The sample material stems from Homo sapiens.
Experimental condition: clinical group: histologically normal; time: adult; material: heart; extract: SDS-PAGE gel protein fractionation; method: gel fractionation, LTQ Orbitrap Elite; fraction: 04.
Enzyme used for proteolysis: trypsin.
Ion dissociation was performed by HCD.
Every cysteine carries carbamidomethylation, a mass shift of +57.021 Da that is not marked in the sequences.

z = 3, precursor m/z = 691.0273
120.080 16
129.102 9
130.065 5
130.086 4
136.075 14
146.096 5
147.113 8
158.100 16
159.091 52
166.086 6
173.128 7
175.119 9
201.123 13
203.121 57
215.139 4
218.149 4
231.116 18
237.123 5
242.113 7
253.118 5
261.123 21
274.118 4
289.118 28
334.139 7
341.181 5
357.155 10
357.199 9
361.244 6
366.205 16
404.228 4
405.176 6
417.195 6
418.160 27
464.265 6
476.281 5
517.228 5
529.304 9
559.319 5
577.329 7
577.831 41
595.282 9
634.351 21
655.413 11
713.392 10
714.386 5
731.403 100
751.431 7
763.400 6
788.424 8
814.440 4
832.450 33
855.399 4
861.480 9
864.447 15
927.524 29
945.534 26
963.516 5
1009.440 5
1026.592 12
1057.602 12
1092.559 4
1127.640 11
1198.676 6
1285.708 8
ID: MVWSTYSATVLTPGTTVTR [0.90]
PTMs: none
Calculated mass: 2070.0456 Da
Precursor mass error: +7.0 ppm
Backbone bonds with an ion: 9 of 18
Protein: Titin (TTN, Q8WZ42)
Location: 19268-19286
Organism: Homo sapiens
Residues the ladder does not order: M1-V2, S4-V10, T16-T18
Fragment assignments:
120.080 16 unknown
129.102 9 unknown
130.065 5 unknown
130.086 4 unknown
136.075 14 imm. Y
146.096 5 unknown
147.113 8 unknown
158.100 16 unknown
159.091 52 imm. W
166.086 6 unknown
173.128 7 internal TV-CO
175.119 9 y(1)
201.123 13 internal TV
203.121 57 a(2)
215.139 4 internal LT
218.149 4 unknown
231.116 18 b(2)
237.123 5 unknown
242.113 7 unknown
253.118 5 unknown
261.123 21 unknown
274.118 4 internal WS
289.118 28 unknown
334.139 7 unknown
341.181 5 unknown
357.155 10 unknown
357.199 9 y(7)-H2O²⁺
361.244 6 unknown
366.205 16 y(7)²⁺
404.228 4 unknown
405.176 6 unknown
417.195 6 b(3)
418.160 27 unknown
464.265 6 y(9)-H2O²⁺
476.281 5 y(4)
517.228 5 unknown
529.304 9 unknown
559.319 5 y(5)-H2O
577.329 7 y(5)
577.831 41 unknown
595.282 9 unknown
634.351 21 y(6)
655.413 11 unknown
713.392 10 y(7)-H2O
714.386 5 unknown
731.403 100 y(7)
751.431 7 unknown
763.400 6 unknown
788.424 8 unknown
814.440 4 y(8)-H2O
832.450 33 y(8)
855.399 4 unknown
861.480 9 unknown
864.447 15 unknown
927.524 29 y(9)-H2O
945.534 26 y(9)
963.516 5 unknown
1009.440 5 b(9)-H2O
1026.592 12 y(10)-H2O
1057.602 12 unknown
1092.559 4 unknown
1127.640 11 y(11)-H2O
1198.676 6 y(12)-H2O
1285.708 8 y(13)-H2O